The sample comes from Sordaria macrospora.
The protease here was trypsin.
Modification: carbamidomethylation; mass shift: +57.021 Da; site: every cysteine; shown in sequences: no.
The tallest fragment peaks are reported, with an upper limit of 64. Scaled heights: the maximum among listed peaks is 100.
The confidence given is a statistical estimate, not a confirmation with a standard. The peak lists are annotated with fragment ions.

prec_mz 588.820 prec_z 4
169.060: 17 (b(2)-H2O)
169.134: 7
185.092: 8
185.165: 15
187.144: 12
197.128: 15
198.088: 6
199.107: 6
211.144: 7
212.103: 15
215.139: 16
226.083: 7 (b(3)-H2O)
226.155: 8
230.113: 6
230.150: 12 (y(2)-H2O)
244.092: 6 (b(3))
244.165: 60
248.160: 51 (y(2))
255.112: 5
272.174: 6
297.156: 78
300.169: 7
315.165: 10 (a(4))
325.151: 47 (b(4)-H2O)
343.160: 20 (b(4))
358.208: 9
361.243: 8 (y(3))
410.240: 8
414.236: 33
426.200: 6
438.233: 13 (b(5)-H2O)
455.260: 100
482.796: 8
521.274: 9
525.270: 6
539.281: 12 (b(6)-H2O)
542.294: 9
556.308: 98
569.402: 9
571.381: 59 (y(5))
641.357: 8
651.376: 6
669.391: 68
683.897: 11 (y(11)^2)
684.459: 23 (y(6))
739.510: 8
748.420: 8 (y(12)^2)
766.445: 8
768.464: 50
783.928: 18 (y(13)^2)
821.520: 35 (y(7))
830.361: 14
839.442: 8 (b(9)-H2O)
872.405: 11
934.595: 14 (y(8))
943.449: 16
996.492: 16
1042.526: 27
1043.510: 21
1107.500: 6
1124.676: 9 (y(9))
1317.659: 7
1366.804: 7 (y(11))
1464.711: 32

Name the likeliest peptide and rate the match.
EGGVITTQAENQW[+3.9949]LHLPLITK
Chance of being right: 90%